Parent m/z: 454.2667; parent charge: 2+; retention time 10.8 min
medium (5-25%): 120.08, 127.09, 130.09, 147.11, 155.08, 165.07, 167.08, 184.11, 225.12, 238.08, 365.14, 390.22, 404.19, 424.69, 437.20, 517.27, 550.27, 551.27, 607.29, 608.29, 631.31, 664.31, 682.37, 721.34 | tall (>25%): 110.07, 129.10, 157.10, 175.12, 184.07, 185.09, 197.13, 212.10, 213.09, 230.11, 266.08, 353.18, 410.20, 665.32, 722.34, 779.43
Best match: KPTSFTVK - 90%
Elemental formula: C42H70N10O12; Mass error: +1.5 ppm; Share of listed intensity explained: 17%; Bonds covered: 3 of 7; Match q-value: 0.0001; Protein: Cathelicidin-3 (CATHL3, P19661); Location: 74-81
Ions assigned: 147.11: y1 | 682.37: y6 | 779.43: y7 | 390.22: y7++ | 129.10: y1-H2O | 130.09: y1-NH3 | 120.08: imm. F

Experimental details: The sample was obtained from Bos taurus. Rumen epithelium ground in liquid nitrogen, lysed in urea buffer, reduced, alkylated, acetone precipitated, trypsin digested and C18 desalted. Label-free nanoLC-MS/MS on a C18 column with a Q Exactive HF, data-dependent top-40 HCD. Recorded for this sample: strain: Holstein; material: rumen epithelium. The digestion used trypsin. These are HCD spectra acquired on Q Exactive HF.